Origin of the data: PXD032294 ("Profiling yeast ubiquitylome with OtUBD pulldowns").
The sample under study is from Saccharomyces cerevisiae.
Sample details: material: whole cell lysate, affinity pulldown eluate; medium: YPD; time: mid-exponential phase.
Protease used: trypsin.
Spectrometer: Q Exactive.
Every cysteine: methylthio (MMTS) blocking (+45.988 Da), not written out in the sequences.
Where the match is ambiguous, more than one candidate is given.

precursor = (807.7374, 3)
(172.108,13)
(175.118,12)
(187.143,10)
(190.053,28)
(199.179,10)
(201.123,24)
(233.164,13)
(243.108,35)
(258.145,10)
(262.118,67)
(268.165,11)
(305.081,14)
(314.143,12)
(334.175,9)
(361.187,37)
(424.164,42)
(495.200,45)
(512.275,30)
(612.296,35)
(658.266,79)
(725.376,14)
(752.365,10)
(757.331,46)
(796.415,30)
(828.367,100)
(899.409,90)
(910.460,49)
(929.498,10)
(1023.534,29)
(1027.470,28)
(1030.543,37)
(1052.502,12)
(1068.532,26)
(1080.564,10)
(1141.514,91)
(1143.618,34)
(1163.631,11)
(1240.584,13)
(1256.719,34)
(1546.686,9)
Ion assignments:
424.164 y3
495.200 y4
658.266 y5
757.331 y6
828.367 y7
899.409 y8
1027.470 y9
1141.514 y10
1240.584 y11
1068.532 b12
258.145 y2-NH3
752.365 b9-H2O
201.123 int. LS
243.108 int. NQ
268.165 int. PGL
314.143 int. NQA
334.175 int. AVY
ID: GTPGLSGAELANLVNQAAVYACQK
Chance of being right: 0.90
Formula: C103H169N29O34S2; Mass error: +3.1 ppm; Explained intensity: 55%; Cleavages seen: 10 of 23; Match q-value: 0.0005; Order not fixed by the main ion series: G1-N12, C22-K24